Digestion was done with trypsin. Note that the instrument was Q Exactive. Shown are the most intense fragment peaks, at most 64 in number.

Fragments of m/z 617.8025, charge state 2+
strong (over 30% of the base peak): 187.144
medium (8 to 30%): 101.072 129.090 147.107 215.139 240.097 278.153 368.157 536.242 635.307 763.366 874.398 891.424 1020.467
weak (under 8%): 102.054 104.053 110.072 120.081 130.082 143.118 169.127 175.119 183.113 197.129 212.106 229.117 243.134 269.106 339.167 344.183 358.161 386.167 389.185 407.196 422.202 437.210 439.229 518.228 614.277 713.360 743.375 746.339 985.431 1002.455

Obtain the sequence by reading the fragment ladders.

A precursor at m/z 617.8025 with charge 2+ means a neutral mass of 1233.590 Da.

y ladder (C-terminus first), start = water + proton (19.018):
y2 278.153: +259.135 = tentatively K + M, order unknown
y3 407.196: +129.043 = E
y4 536.242: +129.046 = E
y5 635.307: +99.065 = V
y6 763.366: +128.059 = Q
y7 891.424: +128.058 = Q
y8 1020.467: +129.043 = E
The gap from the last y ion to the whole peptide (MH+) is 214.13, which corresponds to tentatively L/I + T, order unknown

Series: b; read from: N-terminus; start: a proton (1.007):
b2 215.139: +214.132 = tentatively L/I + T, order unknown
b3 344.183: +129.044 = E

Result: [214.132]EQQVEE[259.135], incomplete where a mass is shown.

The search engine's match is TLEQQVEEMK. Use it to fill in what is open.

TL weighs 214.132, for the gap of 214.132.
MK weighs 259.135, for the gap of 259.135.
The whole peptide comes to 1233.591 Da, against 1233.590 measured.

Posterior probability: 99%
Peak annotations: {"imm. Q": 101.072, "imm. E": 102.054, "imm. M": 104.053, "a2": 187.144, "b2-H2O": 197.129, "b2": 215.139, "internal-VE": 229.117, "internal-LE": 243.134, "y2": 278.153, "b3": 344.183, "internal-VEE": 358.161, "internal-EQQ-H2O": 368.157, "internal-EQQ": 386.167, "y3-H2O": 389.185, "y3": 407.196, "y7-H2O^2": 437.210, "y4-H2O": 518.228, "y4": 536.242, "y5": 635.307, "y6-NH3": 746.339, "y6": 763.366, "y7-NH3": 874.398, "y7": 891.424, "y8-H2O": 1002.455, "y8": 1020.467}